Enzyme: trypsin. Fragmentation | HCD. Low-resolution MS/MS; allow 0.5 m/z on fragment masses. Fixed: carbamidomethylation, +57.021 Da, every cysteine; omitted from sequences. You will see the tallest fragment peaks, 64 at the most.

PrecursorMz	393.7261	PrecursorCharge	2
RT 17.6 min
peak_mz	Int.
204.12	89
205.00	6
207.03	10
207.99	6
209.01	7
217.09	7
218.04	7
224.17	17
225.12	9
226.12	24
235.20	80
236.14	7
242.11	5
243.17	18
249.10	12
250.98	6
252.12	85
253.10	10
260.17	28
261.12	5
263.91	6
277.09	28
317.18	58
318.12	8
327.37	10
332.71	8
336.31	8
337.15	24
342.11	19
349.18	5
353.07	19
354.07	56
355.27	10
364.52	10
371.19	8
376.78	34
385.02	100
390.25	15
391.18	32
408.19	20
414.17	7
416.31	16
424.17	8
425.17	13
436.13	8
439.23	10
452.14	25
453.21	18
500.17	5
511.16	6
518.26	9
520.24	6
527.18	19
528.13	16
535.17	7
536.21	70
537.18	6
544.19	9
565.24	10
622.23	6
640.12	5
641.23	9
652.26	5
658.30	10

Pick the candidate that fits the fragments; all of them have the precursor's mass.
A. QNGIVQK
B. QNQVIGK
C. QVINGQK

B, that is, QNQVIGK. Matched b and y ions by option: 4 for A, 9 for B and 2 for C.

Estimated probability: 99%
Annotated peaks: 204.12 [y(2)], 226.12 [b(2)-NH3], 243.17 [b(2)], 317.18 [y(3)], 353.07 [b(3)-H2O], 354.07 [b(3)-NH3], 355.27 [b(3)-NH3 M+1], 371.19 [b(3)], 385.02 [precursor-H2O^2+], 416.31 [y(4)], 452.14 [b(4)-H2O], 544.19 [y(5)], 565.24 [b(5)-H2O], 622.23 [b(6)-H2O], 658.30 [y(6)]